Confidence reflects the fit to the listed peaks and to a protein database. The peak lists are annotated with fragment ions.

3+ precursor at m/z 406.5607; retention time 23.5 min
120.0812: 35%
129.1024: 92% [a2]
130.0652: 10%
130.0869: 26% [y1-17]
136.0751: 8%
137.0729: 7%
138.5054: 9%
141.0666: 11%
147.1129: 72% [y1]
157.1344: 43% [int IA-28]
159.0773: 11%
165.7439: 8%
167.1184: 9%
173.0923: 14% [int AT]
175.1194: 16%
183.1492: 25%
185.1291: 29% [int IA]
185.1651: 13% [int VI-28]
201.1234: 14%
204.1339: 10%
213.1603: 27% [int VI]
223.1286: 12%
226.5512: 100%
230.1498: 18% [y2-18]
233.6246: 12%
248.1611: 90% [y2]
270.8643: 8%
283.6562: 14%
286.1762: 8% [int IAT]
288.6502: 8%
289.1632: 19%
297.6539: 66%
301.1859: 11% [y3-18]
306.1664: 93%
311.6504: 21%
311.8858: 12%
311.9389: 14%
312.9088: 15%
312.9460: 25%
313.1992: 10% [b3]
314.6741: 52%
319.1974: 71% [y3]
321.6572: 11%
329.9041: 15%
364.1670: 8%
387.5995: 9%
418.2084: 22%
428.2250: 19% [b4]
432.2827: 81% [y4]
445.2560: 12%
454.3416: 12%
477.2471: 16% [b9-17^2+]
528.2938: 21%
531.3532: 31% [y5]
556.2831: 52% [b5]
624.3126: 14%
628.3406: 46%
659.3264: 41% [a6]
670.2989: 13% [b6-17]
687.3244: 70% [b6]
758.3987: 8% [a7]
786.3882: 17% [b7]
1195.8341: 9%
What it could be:
* GVRDQMVIATK	99%
Theoretical neutral mass: 1216.6598 Da
Error: +0.4 ppm
Explained intensity: 51%
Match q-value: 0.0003
Protein: NADP-dependent oxidoreductase domain-containing protein (FOMPIDRAFT_1023018, S8EAD7)
Residues the ladder does not order: G1-R3

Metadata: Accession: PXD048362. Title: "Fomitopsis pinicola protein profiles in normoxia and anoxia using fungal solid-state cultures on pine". Source organism: Fomitopsis pinicola. The enzyme used for digestion was trypsin. Source instrument: Orbitrap Exploris 480.